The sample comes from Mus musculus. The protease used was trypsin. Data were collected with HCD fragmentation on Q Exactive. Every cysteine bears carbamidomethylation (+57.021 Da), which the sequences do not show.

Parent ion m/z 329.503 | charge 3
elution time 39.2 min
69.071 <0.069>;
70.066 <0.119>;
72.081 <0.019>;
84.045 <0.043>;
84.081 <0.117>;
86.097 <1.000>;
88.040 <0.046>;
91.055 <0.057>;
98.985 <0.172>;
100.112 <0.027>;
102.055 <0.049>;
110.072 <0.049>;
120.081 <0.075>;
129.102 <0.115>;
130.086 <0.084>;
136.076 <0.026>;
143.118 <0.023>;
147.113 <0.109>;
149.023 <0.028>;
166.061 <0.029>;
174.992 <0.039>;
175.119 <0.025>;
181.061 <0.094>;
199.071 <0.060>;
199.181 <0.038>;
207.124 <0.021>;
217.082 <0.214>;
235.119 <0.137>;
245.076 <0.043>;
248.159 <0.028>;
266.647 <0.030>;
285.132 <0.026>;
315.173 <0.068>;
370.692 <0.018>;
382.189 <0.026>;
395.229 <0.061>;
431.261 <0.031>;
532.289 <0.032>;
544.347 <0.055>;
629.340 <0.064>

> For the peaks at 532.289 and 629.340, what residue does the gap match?
Gap of 97.051 observed, consistent with residue mass 97.053 for proline (P).

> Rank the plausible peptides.
IDEPHFTK
Confidence: 99%

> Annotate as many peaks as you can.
{"70.066": "immonium P", "84.045": "immonium E-H2O", "84.081": "immonium K-NH3", "86.097": "immonium L/I", "88.040": "immonium D", "102.055": "immonium E", "110.072": "immonium H", "120.081": "immonium F", "129.102": "y1-H2O", "130.086": "y1-NH3", "147.113": "y1", "207.124": "internal PH-CO", "217.082": "internal DE-CO", "235.119": "internal PH", "245.076": "internal DE", "248.159": "y2", "266.647": "y4²⁺", "285.132": "internal HF", "315.173": "y5²⁺", "370.692": "y6-H2O²⁺", "382.189": "internal PHF", "395.229": "y3", "532.289": "y4", "629.340": "y5"}

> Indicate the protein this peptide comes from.
Rod cGMP-specific 3',5'-cyclic phosphodiesterase subunit alpha (Pde6a, P27664), residues 198 to 205.

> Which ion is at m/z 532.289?
m/z 532.289 = y4; the last 4 residues (HFTK), charge 1+.